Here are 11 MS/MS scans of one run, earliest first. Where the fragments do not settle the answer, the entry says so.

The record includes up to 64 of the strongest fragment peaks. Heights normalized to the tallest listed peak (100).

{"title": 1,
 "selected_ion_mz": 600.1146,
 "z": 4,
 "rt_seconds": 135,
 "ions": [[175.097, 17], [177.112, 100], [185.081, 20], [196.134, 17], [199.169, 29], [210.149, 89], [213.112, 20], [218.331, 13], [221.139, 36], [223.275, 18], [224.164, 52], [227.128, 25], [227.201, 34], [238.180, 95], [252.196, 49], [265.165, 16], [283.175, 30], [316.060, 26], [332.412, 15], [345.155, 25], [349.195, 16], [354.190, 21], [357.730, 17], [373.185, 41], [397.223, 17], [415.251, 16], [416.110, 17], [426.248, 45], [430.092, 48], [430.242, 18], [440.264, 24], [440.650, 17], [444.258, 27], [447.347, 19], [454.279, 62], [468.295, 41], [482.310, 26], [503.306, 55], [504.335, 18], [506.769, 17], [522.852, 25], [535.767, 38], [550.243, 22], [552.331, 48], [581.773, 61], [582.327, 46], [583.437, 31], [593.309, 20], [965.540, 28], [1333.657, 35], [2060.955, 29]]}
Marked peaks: no assignments
What it could be: no confident match

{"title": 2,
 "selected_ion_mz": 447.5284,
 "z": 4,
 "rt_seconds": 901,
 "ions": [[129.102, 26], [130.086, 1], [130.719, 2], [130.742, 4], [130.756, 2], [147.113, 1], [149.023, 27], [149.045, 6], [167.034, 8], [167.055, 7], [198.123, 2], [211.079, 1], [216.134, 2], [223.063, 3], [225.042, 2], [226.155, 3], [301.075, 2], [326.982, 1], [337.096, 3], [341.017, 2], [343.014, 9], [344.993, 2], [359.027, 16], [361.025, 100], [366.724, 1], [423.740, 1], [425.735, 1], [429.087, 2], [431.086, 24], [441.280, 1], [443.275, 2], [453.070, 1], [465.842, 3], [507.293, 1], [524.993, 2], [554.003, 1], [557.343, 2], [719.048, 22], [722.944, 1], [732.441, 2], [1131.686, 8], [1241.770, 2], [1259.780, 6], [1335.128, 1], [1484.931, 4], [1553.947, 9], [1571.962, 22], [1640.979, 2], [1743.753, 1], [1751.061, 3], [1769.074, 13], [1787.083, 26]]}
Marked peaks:
147.113  y(1) +K
507.293  y(4) +TKM
732.441  y(6) +PK
366.724  y(6)^2+
1131.686  y(10)
1259.780  y(11) +K
1484.931  y(13) +PK
1571.962  y(14) +S
216.134  b(2) +SK
1640.979  b(15)
129.102  y(1)-H2O
130.086  y(1)-NH3
557.343  y(10)-H2O^2+
1241.770  y(11)-H2O
1553.947  y(14)-H2O
198.123  b(2)-H2O
443.275  precursor-NH3^4+
1787.083  precursor
What it could be:
- SKSPKKGLKTPKTKMK (probable, 90%)
Modified residues: none
Monoisotopic mass: 1786.0863 Da
Precursor mass error: -1.0 ppm
Matched intensity: 30%
Protein match: Tyrosine-protein kinase BAZ1B (BAZ1B, Q9UIG0)
Location: 421-436

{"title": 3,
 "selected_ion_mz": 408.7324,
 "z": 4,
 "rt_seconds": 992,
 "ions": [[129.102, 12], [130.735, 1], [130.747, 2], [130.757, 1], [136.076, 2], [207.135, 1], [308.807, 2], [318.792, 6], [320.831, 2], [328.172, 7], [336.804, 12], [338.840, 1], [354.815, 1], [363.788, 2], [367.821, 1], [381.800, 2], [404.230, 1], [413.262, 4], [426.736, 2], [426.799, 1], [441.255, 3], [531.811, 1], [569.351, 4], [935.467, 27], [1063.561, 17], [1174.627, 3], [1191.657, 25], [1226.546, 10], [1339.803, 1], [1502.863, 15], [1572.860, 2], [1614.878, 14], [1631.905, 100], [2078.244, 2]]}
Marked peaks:
935.467  y(7)
1063.561  y(8) +K
1191.657  y(9) +K
328.172  b(3) +RNG
441.255  b(4) +I
569.351  b(5) +K
1174.627  y(9)-NH3
413.262  a(4)
404.230  precursor-H2O^4+
1631.905  precursor
136.076  immonium Y
What it could be:
- RNGIKKPRSQRYE (probable, 90%)
Modified residues: none
Monoisotopic mass: 1630.9016 Da
Precursor mass error: -0.7 ppm
Matched intensity: 67%
Protein match: Large ribosomal subunit protein eL29 (RPL29, P47914)
Location: 18-30

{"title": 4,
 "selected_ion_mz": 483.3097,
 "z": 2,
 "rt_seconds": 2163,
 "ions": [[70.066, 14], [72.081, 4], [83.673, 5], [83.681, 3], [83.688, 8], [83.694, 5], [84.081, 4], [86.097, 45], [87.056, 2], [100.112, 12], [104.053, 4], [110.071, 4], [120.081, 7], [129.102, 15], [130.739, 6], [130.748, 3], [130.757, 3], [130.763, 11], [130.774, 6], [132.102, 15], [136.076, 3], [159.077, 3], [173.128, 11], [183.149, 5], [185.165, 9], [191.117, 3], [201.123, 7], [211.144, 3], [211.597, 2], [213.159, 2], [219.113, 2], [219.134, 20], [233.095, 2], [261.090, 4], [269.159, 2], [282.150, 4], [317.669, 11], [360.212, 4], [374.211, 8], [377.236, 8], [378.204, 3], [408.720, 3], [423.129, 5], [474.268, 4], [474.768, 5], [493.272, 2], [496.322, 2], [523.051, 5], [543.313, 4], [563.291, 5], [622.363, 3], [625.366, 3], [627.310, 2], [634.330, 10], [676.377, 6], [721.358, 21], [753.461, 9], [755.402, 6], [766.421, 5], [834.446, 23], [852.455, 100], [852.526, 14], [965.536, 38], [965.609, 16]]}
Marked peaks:
132.102  y(1) +L
269.159  y(2) +H
496.322  y(4) +KV
625.366  y(5) +E
753.461  y(6) +K
377.236  y(6)^2+
852.526  y(7) +V
213.159  b(2) +IV
185.165  a(2)
965.609  precursor
72.081  immonium V
84.081  immonium K-NH3
86.097  immonium L/I
110.071  immonium H
What it could be:
- IVKEKVHL (probable, 90%)
Modified residues: none
Monoisotopic mass: 964.6070 Da
Precursor mass error: -2.2 ppm
Matched intensity: 24%
Protein match: Gamma-taxilin (TXLNG, Q9NUQ3)
Location: 187-194

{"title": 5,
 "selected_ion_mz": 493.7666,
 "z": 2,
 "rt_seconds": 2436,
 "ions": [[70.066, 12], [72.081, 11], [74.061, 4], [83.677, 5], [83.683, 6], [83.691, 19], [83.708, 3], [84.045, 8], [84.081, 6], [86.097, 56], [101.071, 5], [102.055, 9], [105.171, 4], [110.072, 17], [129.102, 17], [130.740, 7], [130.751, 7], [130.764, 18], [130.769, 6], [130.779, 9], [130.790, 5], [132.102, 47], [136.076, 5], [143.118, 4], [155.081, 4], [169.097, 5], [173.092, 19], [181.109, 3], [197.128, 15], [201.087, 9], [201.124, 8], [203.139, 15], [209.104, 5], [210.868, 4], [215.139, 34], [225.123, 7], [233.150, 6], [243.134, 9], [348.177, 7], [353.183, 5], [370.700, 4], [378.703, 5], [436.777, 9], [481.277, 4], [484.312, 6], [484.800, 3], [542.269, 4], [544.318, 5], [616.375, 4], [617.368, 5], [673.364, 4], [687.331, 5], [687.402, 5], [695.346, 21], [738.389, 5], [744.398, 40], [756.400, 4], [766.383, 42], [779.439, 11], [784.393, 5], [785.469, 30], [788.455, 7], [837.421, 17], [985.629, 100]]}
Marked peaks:
132.102  y(1) +L
203.139  y(2) +A
544.318  y(5) +RNA
673.364  y(6) +E
744.398  y(7) +A
243.134  b(2) +EL
784.393  b(7)
225.123  b(2)-H2O
695.346  b(6)-H2O
348.177  b(6)-H2O^2+
766.383  b(7)-H2O
837.421  b(8)-H2O
102.055  a(1)
215.139  a(2)
756.400  a(7)
173.092  int AE-CO
201.087  int AE
84.045  immonium E-H2O
86.097  immonium L/I
What it could be:
- ELAERNAAL (probable, 95%)
Modified residues: none
Monoisotopic mass: 985.5193 Da
Precursor mass error: -0.6 ppm
Matched intensity: 45%
Protein match: TSC22 domain family protein 4 (TSC22D4, Q9Y3Q8)
Location: 350-358

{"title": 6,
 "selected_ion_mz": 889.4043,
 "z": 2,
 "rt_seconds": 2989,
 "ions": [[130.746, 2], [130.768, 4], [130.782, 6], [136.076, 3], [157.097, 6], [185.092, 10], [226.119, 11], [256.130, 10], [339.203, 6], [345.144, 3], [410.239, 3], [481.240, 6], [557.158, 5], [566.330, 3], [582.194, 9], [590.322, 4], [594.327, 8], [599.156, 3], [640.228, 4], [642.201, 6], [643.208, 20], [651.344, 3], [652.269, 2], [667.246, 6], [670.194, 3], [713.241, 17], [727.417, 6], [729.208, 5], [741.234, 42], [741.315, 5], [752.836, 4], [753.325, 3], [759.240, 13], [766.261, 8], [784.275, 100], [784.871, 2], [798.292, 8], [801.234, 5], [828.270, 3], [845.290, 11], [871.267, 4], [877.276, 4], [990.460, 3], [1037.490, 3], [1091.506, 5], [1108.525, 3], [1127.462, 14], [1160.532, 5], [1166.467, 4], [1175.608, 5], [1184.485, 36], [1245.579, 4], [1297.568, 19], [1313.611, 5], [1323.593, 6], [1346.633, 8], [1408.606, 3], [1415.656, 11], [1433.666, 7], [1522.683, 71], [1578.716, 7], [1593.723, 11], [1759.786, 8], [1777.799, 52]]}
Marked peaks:
345.144  y(2) +YY
741.315  y(6)
1127.462  y(10)
1184.485  y(11) +G
1297.568  y(12) +L
1522.683  y(14) +PQ
1593.723  y(15) +A
185.092  b(2) +SP
256.130  b(3) +A
481.240  b(5) +PQ
594.327  b(6) +L
651.344  b(7) +G
1037.490  b(11)
1108.525  b(12) +A
1245.579  b(13) +H
1346.633  b(14) +T
1433.666  b(15) +S
652.269  y(5)-H2O
1166.467  y(11)-H2O
1408.606  y(13)-NH3
752.836  y(14)-H2O^2+
753.325  y(14)-NH3^2+
1091.506  b(12)-NH3
1415.656  b(15)-H2O
1578.716  b(16)-H2O
157.097  a(2)
566.330  a(6)
1777.799  precursor
339.203  int PQL
410.239  int APQL
136.076  immonium Y
What it could be:
- SPAPQLGPSSDAHTSYY (confident, 99%)
Modified residues: none
Monoisotopic mass: 1776.7955 Da
Precursor mass error: -0.8 ppm
Matched intensity: 49%
Protein match: SUN domain-containing protein 2 (SUN2, Q9UH99)
Location: 54-70

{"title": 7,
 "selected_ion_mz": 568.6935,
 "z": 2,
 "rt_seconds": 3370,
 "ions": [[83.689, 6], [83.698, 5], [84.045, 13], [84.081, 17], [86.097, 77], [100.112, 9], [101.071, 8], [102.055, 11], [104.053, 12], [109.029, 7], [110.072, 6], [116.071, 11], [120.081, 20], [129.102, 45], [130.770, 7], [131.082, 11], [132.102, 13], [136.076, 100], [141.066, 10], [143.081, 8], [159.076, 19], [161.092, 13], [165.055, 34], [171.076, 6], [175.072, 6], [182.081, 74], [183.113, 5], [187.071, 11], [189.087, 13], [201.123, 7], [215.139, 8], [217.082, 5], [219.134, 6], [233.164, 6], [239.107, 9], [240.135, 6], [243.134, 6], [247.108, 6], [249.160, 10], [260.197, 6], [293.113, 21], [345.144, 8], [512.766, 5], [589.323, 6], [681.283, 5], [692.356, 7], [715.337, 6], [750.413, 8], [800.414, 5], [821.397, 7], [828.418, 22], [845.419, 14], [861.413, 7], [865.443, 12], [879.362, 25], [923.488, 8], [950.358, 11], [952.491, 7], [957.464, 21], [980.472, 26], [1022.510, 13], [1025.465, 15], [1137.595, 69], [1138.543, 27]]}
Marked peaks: no assignments
What it could be: no reliable match

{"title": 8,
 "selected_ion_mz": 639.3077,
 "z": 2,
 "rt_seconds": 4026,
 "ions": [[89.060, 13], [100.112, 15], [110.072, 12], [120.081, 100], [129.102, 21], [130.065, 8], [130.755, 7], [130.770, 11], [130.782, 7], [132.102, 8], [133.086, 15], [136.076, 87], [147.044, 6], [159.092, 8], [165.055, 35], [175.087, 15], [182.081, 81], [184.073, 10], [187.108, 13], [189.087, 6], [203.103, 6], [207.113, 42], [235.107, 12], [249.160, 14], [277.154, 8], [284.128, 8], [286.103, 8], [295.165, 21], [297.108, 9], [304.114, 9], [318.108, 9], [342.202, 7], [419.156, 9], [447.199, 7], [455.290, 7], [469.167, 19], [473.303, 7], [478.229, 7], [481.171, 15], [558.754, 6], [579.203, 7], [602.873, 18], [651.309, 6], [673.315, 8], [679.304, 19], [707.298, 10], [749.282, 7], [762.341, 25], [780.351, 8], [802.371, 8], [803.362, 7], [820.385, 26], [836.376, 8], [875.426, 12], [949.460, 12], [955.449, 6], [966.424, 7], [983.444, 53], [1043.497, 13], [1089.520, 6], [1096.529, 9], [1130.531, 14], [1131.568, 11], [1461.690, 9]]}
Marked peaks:
182.081  y(1) +Y
295.165  y(2) +L
1043.497  y(8)
1130.531  y(9) +S
235.107  b(2) +FS
579.203  b(5) +DND
707.298  b(6) +K
820.385  b(7) +L
983.444  b(8) +Y
1096.529  b(9) +L
277.154  y(2)-H2O
802.371  b(7)-H2O
803.362  b(7)-NH3
966.424  b(8)-NH3
207.113  a(2)
679.304  a(6)
955.449  a(8)
120.081  immonium F
136.076  immonium Y
What it could be:
- FSDNDKLYLY (confident, 98%)
Modified residues: none
Monoisotopic mass: 1276.5976 Da
Precursor mass error: +2.6 ppm
Matched intensity: 52%
Protein match: DNA-binding protein RFX5 (RFX5, P48382)
Location: 56-65
Likely also present: STDVSDLLHQY (2+, m/z 639.30): b(2) 189.087, b(3) 304.114, y(3) 447.199, y(7) 875.426, y(9) 1089.520

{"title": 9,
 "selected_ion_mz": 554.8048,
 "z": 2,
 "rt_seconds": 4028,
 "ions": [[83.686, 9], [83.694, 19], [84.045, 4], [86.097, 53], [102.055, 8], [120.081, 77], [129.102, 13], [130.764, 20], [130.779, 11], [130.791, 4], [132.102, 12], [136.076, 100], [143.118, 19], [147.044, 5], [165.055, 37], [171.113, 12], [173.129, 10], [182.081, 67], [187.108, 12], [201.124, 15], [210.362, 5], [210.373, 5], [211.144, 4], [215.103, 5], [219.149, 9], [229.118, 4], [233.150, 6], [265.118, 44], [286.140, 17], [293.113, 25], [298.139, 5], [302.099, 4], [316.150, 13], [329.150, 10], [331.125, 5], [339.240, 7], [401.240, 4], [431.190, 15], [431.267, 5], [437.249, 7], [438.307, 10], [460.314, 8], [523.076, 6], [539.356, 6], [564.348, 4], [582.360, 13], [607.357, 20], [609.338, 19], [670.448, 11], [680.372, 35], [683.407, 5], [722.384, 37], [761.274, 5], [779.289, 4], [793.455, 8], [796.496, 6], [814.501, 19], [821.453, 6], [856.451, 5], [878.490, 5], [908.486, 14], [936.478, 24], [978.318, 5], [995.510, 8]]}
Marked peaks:
182.081  y(1) +Y
609.338  y(5)
680.372  y(6) +A
793.455  y(7) +I
908.486  y(8) +D
995.510  y(9) +S
201.124  b(2) +LS
316.150  b(3) +D
298.139  b(3)-H2O
173.129  a(2)
86.097  immonium L/I
136.076  immonium Y
What it could be:
- LSDIASALRY (confident, 98%)
Modified residues: none
Monoisotopic mass: 1107.5924 Da
Precursor mass error: +2.4 ppm
Matched intensity: 35%
Protein match: Inhibitor of nuclear factor kappa-B kinase subunit beta (IKBKB, O14920)
Location: 126-135

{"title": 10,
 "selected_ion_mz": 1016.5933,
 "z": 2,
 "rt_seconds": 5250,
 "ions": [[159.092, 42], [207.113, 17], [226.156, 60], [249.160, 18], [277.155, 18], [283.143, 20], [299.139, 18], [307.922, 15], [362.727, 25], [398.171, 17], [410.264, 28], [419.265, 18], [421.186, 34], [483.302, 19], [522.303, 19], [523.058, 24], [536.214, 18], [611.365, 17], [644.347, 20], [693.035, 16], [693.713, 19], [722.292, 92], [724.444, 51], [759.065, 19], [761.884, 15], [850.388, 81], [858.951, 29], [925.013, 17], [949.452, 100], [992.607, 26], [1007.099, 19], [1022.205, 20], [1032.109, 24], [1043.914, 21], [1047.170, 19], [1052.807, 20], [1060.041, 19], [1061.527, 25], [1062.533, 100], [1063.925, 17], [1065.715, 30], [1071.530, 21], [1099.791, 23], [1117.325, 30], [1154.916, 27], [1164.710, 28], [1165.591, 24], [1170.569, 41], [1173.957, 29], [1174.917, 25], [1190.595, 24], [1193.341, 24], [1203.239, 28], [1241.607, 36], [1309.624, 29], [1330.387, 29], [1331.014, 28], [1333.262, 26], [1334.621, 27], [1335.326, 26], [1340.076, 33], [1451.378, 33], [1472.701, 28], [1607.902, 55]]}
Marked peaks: no assignments
What it could be: unassigned

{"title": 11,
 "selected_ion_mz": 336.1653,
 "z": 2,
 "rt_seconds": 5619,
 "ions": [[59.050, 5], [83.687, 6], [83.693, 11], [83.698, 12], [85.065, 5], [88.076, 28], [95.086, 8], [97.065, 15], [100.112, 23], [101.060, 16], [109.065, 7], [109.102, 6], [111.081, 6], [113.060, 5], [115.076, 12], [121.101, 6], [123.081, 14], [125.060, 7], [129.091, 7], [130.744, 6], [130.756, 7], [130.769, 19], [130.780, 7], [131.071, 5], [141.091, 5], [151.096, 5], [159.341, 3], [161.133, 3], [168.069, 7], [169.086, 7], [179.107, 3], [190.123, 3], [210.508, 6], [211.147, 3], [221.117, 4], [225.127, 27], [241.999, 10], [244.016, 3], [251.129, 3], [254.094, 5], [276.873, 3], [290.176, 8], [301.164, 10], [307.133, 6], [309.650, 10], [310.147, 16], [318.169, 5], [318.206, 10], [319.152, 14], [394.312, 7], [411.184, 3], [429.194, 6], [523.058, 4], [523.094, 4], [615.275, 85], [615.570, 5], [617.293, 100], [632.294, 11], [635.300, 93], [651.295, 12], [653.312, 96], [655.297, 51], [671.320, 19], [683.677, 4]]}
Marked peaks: no assignments
What it could be: unknown

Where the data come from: The sample derives from Homo sapiens. The sample: material: lung tumor tissue; clinical group: non-small cell lung carcinoma; extract: MHC class I immunoprecipitation (W6/32), eluted peptides. No digest: the peptides were measured without adding a protease. Run on orbitrap.